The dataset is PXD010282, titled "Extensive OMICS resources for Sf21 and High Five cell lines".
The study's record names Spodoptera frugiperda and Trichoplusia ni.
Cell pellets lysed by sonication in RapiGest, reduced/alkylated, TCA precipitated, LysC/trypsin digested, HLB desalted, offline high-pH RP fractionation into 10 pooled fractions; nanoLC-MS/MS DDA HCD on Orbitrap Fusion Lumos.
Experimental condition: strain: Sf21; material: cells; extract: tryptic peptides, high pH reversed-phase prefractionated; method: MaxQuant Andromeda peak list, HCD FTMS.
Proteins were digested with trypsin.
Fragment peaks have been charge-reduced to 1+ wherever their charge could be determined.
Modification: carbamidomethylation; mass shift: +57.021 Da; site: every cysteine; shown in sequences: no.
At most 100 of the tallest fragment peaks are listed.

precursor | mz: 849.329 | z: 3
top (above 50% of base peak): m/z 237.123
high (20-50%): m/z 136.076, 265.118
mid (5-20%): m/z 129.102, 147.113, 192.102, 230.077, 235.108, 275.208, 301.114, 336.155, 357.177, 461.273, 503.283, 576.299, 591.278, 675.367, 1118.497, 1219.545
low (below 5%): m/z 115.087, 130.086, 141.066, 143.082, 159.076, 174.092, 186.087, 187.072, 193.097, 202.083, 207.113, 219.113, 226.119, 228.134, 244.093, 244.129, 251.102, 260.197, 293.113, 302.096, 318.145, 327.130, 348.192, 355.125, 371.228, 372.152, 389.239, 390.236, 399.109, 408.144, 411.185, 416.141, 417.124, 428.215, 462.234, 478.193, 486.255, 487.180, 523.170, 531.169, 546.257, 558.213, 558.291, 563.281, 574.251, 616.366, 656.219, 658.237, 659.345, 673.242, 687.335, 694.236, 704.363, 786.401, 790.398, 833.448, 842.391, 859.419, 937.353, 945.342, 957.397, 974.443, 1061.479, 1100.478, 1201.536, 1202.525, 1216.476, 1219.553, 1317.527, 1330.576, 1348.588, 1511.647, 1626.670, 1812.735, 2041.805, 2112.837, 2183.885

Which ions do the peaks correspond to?
y(1) +K = 147.113, y(2) +K = 275.208, y(3) +D = 390.236, y(4) +A = 461.273, y(5) +D = 576.299, y(6) +V = 675.367, y(7) +D = 790.398, y(8) +S[Phospho] = 957.397, y(11) +GSD = 1216.476, y(12) +T = 1317.527, b(2) +TY = 265.118, b(3) +A = 336.155, b(9) = 937.353, y(1)-H2O = 129.102, y(1)-NH3 = 130.086, y(5)-H2O = 558.291, y(8)-H3PO4 = 859.419, y(9)-H3PO4 = 974.443, y(10)-H3PO4 = 1061.479, y(11)-H3PO4 = 1118.497, y(12)-H3PO4 = 1219.545, y(13)-H3PO4 = 1348.588, y(14)-H3PO4 = 1511.647, y(15)-H3PO4 = 1626.670, y(17)-H3PO4 = 1812.735, y(19)-H3PO4 = 2041.805, y(20)-H3PO4 = 2112.837, y(21)-H3PO4 = 2183.885, b(3)-H2O = 318.145, a(2) = 237.123, int AA-CO = 115.087, int TG-H2O = 141.066, int AA = 143.082, int TG = 159.076, int AN = 186.087, int DA = 187.072, int ND-CO = 202.083, int YA-CO = 207.113, int ND = 230.077, int YA = 235.108, int DK = 244.129, int YE = 293.113, int AND = 301.114, int DAD = 302.096, int AAND = 372.152, int DYE = 408.144, int NDAD = 416.141, int DADD = 417.124, int DDYE = 523.170, imm Y = 136.076

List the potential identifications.
TYAANDADDYETGSDS[Phospho]DVDADKK
Conf.: highly likely, 95%